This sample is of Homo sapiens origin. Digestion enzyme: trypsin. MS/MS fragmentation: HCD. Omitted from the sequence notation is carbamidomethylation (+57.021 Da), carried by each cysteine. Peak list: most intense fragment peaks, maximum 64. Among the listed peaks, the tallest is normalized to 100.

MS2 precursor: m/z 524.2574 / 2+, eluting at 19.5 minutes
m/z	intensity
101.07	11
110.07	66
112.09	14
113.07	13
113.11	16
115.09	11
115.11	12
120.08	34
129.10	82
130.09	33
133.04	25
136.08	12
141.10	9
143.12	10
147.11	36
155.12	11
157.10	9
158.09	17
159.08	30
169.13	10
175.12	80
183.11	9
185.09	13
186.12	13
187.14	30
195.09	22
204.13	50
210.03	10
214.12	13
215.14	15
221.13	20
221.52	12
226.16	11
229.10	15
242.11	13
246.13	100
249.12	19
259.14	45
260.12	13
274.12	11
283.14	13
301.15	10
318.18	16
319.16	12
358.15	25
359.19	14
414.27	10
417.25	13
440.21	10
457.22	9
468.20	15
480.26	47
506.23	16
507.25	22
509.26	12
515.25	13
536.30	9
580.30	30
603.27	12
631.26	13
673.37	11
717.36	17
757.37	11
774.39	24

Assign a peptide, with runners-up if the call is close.
CLGHYVNGK (prob. 0.99)

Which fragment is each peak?
y1 at 147.11 | y2 at 204.13 | y3 at 318.18 | y4 at 417.25 | y5 at 580.30 | y6 at 717.36 | y6^2 at 359.19 | y7 at 774.39 | b2 at 274.12 | b4 at 468.20 | b5 at 631.26 | y1-18 at 129.10 | y1-17 at 130.09 | y2-18 at 186.12 | y3-17 at 301.15 | y7-17 at 757.37 | a1 at 133.04 | a2 at 246.13 | a4 at 440.21 | a5 at 603.27 | precursor-18^2 at 515.25 | int GHY at 358.15 | int GHYV at 457.22 | H immonium at 110.07 | Y immonium at 136.08

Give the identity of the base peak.
m/z 246.13 is assigned as a2, that is, the first 2 residues (CL), charge 1+, minus CO.

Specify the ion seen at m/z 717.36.
m/z 717.36 is assigned as y6, that is, the last 6 residues (HYVNGK), charge 1+.